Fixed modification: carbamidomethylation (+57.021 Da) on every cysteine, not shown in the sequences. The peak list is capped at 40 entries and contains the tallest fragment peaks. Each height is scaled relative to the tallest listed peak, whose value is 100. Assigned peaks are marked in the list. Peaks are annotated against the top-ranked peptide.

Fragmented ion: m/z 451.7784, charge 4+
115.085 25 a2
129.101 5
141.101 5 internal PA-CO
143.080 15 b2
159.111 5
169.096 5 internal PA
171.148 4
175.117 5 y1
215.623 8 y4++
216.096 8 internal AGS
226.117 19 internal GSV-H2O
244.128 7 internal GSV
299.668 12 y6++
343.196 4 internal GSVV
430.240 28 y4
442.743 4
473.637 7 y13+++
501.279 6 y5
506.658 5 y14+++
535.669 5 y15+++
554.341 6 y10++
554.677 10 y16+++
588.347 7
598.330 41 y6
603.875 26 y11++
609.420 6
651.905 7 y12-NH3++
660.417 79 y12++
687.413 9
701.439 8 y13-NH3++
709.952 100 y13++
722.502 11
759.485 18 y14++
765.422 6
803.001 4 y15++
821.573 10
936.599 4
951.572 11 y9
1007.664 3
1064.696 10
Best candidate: AAGSVVLVRPKKPAPASR
Conf.: 0.99
Mods: none; Chemical formula: C80H142N26O21; Calculated monoisotopic mass: 1803.0843 Da; Precursor mass error: +0.1 ppm; Explained intensity: 85%; Bond coverage: 12 of 17; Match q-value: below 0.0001; Organism: Toxoplasma gondii; Residues whose order the peaks leave open: P10-K12, P15-S17

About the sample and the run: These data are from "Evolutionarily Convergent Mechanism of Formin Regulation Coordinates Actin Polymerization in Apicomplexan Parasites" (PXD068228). Sampled organism(s): Toxoplasma gondii ME49. The sample: strain: ME49; extract: in-gel tryptic digest. enzyme=trypsin. Run on Orbitrap Eclipse.